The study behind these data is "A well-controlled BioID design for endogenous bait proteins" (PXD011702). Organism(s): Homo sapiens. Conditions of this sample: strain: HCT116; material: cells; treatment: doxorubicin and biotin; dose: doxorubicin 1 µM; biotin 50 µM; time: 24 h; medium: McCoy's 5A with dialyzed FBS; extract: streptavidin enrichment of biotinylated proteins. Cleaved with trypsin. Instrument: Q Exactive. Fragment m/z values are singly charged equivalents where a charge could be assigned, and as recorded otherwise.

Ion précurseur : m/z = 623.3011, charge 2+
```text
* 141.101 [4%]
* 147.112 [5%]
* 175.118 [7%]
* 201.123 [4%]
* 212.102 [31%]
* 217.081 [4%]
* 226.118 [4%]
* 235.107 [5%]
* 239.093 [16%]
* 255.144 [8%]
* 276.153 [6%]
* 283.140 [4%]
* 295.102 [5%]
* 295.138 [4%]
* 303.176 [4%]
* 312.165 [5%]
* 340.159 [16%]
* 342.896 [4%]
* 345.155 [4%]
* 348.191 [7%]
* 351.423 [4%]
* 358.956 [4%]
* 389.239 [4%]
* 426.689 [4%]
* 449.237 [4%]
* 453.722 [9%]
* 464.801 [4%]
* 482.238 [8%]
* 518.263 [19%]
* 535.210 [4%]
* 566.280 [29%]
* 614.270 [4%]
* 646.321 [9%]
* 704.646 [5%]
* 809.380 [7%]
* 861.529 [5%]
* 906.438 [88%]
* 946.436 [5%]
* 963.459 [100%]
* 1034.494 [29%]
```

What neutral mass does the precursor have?
1244.588 Da, from (m/z − 1.00728) × 2.

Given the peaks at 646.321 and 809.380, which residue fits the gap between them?
Delta = 163.059; match: tyrosine (Y) (residue mass 163.063).

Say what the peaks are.
963.459 = y8 | 906.438 = y7 | 212.102 = b3 | 1034.494 = y9 | 566.280 = y10^2 | 518.263 = y4 | 340.159 = b5 | 453.722 = y7^2 | 646.321 = y5 | 255.144 = a4 | 482.238 = y8^2 | 175.118 = y1 | 809.380 = y6 | 312.165 = a5 | 946.436 = y8-17 | 283.140 = b4 | 226.118 = int. GPA | 303.176 = y2

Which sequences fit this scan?
  GGPAGPYQQSQR | confident, 99%

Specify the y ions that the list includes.
y1, y2, y4, y5, y6, y7, y8, y9 and y10.